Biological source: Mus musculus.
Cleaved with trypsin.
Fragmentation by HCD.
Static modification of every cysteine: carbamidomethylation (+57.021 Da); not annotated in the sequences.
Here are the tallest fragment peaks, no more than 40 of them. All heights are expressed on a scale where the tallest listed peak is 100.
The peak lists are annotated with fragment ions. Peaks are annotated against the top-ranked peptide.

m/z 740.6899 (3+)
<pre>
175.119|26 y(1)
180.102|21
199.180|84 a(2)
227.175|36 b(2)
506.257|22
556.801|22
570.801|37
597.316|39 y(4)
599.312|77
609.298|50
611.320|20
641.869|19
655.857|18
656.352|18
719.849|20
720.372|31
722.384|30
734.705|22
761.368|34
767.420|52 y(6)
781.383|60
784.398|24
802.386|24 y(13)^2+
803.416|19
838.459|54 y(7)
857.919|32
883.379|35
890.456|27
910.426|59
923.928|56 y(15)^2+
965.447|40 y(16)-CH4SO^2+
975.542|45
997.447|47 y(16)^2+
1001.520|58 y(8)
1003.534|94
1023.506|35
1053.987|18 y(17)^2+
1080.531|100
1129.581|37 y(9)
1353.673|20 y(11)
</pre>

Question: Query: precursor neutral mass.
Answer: 2219.048 Da, i.e. (m/z − 1.00728) × 3.

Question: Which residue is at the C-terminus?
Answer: Arginine, symbol R.

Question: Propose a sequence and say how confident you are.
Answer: ILM[+15.9949]DQSYSHQYAGIFQFR
Match confidence: very high, 99%
Likely co-fragmented peptide: WRYPSLSLHGIEGAFSGSGAK (3+), giving y(6) at 506.257, y(9) at 781.383, b(6) at 803.416, b(7) at 890.456, y(10) at 910.426, b(8) at 1003.534, y(11) at 1023.506, y(12) at 1080.531